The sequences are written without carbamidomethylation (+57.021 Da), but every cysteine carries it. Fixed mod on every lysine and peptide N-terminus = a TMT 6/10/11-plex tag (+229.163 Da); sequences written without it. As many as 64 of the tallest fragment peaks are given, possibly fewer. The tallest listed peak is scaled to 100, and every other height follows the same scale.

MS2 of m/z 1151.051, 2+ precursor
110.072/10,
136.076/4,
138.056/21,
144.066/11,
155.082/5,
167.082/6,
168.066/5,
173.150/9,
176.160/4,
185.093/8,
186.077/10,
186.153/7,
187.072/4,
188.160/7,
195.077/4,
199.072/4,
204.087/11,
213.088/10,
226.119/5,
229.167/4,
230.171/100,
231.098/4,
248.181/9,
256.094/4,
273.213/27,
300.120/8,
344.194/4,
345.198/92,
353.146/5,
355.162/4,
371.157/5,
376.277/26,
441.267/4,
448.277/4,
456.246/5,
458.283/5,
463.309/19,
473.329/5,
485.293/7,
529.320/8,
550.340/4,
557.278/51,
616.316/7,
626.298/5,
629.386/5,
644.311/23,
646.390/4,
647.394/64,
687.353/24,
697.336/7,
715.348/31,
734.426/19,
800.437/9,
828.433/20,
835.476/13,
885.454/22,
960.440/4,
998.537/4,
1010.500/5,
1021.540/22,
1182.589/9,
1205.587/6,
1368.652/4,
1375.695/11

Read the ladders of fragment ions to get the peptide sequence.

Precursor: m/z 1151.051; charge: 2+; neutral mass: 2300.087 Da.

y series from the C-terminal end, starting value H2O + H+ (19.018):
y1 376.277: +357.259 = K(+229.16)
y2 463.309: +87.032 = S
y3 550.340: +87.031 = S
y4 647.394: +97.054 = P
y5 734.426: +87.032 = S
y6 835.476: +101.050 = T
y 1021.540: +186.064 = a gap (could be W, or A + D, or E + G, in either order)
From: last y ion; to: whole peptide (MH+); difference: 1279.55 = an unresolved gap

b ladder (N-terminus first), start = proton (1.007):
b1 345.198: +344.191 = D with the terminal +229.16
b3 557.278: +212.080 = a gap (could be D + P, in either order)
b4 644.311: +87.033 = S
b5 715.348: +71.037 = A
b6 828.433: +113.085 = L/I
b7 885.454: +57.021 = G
b8 998.537: +113.083 = L/I

Joining the ladders at b 998.537 and y 1021.540: 282.02 = an unresolved gap

These steps get as far as D{212.080}SALGL{282.02}{186.064}TSPSSK, leaving the gaps open. Each L may be isoleucine.

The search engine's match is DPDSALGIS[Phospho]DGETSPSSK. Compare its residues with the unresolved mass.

- PD: calculated 212.080, observed 212.080
- S[Phospho]D: calculated 282.025, observed 282.02
- GE: calculated 186.064, observed 186.064
Its calculated mass is 2300.083 Da, and the precursor gives 2300.087.

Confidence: 99%
Matched peaks: int(SP-H2O) (167.08), int(SP) (185.09), int(GE) (187.07), int(PD) (213.09), whole tag (230.17), int(ET) (231.10), int(PDS) (300.12), b1 (345.20), int(PDSA) (371.16), y1 (376.28), y2 (463.31), y3 (550.34), b3 (557.28), a4 (616.32), b4-H2O (626.30), y4-H2O (629.39), b4 (644.31), y4 (647.39), a5 (687.35), b5-H2O (697.34), b5 (715.35), y5 (734.43), a6 (800.44), b6 (828.43), y6 (835.48), b7 (885.45), b8 (998.54), y8 (1021.54), b10-H3PO4 (1182.59), y10-H3PO4 (1205.59), b12-H3PO4 (1368.65), y12-H3PO4 (1375.70)